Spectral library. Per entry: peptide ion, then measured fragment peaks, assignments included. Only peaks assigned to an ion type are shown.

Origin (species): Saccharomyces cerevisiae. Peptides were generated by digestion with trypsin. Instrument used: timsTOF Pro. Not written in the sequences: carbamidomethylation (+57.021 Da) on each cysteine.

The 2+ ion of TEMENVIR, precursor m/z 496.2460
213.158=78 = int. VI
231.096=391 = b2
381.199=78 = y6++
387.266=134 = y3
491.183=95 = b4
501.314=537 = y4
612.343=168 = y5-H2O
630.353=999 = y5
761.392=977 = y6
890.436=136 = y7
Match confidence: near certain